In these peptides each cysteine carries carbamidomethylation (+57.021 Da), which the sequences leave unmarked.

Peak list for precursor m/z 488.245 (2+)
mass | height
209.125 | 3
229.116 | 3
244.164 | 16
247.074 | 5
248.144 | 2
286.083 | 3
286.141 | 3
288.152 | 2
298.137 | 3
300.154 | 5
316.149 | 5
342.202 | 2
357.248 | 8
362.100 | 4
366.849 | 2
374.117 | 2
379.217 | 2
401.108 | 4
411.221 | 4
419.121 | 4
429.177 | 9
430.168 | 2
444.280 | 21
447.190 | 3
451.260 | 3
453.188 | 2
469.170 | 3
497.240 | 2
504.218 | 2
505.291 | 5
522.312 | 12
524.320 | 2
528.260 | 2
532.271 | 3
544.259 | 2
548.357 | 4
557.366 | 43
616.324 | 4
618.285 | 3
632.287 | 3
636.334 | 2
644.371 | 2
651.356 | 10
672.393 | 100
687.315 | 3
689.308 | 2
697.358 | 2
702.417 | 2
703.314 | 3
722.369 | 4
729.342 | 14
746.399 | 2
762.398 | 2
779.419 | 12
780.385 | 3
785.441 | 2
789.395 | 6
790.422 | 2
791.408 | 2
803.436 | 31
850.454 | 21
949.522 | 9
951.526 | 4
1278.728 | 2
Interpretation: GDMDISLPK [99%]
Elemental formula: C41H70N10O15S
Calculated mass: 974.4743 Da
Source protein: Neuroblast differentiation-associated protein AHNAK (AHNAK, Q09666)
Location: 4609-4617
Observed mass: 974.475 Da
Order not shown by the fragments: G1-D2, P8-K9
Peak assignments:
mz,ion
229.116,DI internal
244.164,y2
247.074,DM internal
286.083,b3-H2O
298.137,DIS-H2O internal
316.149,DIS internal
357.248,y3
362.100,DMD internal
401.108,b4-H2O
419.121,b4
444.280,y4
447.190,MDIS internal
557.366,y5
672.393,y6
803.436,y7

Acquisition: The material is from Homo sapiens. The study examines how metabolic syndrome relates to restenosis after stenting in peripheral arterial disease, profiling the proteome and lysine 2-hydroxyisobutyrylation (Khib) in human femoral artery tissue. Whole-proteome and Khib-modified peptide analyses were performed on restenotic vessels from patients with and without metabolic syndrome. Tissue ground in liquid nitrogen, lysed in Triton X-100 buffer with protease inhibitors, acetone precipitated, trypsin digested, reduced and alkylated, desalted on Strata X SPE; Khib peptide enrichment for the modification analysis; timsTOF Pro LC-MS/MS. Protein cleavage by trypsin. The mass spectrometer used for acquisition was timsTOF Pro. Multiply charged fragments may be listed at their singly charged m/z, since the data were charge-deconvoluted.